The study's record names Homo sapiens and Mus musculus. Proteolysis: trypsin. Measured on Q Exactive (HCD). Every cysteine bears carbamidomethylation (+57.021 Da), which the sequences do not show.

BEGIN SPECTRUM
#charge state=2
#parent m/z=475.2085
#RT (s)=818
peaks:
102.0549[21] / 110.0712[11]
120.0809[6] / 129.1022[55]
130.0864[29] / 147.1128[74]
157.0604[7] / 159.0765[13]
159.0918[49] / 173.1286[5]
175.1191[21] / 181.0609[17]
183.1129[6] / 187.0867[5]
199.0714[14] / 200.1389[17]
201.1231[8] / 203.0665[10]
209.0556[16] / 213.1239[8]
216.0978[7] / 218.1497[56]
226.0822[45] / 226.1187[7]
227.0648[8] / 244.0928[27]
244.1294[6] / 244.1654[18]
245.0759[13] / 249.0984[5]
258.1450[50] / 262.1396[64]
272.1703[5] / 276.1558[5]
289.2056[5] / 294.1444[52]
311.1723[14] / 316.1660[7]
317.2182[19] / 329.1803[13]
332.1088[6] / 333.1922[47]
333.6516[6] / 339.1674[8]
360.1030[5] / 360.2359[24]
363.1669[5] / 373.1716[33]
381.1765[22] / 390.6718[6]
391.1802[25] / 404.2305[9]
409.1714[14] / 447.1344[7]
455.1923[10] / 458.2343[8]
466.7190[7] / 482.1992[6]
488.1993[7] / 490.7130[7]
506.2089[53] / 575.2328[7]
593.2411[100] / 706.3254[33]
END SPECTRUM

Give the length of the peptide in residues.
8 residues long.

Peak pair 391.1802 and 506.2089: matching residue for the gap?
With a residue mass of 115.0269, aspartate (D) matches the gap of 115.0287.

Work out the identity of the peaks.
{"147.1128": "y1", "262.1396": "y2", "391.1802": "y3", "506.2089": "y4", "593.2411": "y5", "706.3254": "y6", "244.0928": "b2", "129.1022": "y1-H2O", "130.0864": "y1-NH3", "244.1294": "y2-H2O", "373.1716": "y3-H2O", "488.1993": "y4-H2O", "575.2328": "y5-H2O", "226.0822": "b2-H2O", "227.0648": "b2-NH3", "339.1674": "b3-H2O", "102.0549": "a1", "216.0978": "a2", "329.1803": "a3", "173.1286": "internal LS-CO", "183.1129": "internal LS-H2O", "201.1231": "internal LS", "203.0665": "internal SD", "245.0759": "internal DE", "332.1088": "internal SDE", "360.1030": "internal DED", "447.1344": "internal SDED"}

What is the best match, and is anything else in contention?
ENLSDEDK, almost certain, 99%

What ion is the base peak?
Peak m/z 593.2411 -> y5: the last 5 residues (SDEDK), charge 1+.

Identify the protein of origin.
Plastin-1 (PLS1, Q14651, Homo sapiens), residues 573 to 580.